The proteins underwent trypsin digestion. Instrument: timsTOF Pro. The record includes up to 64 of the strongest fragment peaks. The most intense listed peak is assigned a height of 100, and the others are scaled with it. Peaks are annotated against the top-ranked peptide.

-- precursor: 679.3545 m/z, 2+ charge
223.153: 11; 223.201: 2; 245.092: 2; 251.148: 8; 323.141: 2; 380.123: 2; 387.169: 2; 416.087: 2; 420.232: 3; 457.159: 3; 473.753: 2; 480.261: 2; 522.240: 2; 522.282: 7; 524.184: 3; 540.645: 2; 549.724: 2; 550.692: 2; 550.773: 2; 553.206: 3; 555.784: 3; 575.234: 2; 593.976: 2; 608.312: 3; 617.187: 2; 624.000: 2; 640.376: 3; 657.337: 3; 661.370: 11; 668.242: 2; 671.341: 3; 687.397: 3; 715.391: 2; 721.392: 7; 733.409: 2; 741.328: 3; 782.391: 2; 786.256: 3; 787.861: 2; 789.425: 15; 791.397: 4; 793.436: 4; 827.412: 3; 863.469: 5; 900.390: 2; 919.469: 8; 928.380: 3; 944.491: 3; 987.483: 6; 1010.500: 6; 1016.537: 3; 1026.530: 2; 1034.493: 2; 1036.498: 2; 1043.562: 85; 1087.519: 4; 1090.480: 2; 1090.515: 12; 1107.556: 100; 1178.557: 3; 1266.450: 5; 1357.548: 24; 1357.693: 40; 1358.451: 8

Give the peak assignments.
y4	480.261
y5	608.312
y6	721.392
y8	863.469
y9	1010.500
y10	1107.556
b2	251.148
b10	1036.498
y10-CH4SO	1043.562
y10-NH3	1090.515
a2	223.153
p	1357.693
internal-PM[Oxidation]AA	387.169

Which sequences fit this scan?
HIPM[Oxidation]AALQTGFR (0.99)

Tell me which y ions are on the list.
y4, y5, y6, y8, y9 and y10.

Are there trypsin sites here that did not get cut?
None.

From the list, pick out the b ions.
b2 and b10.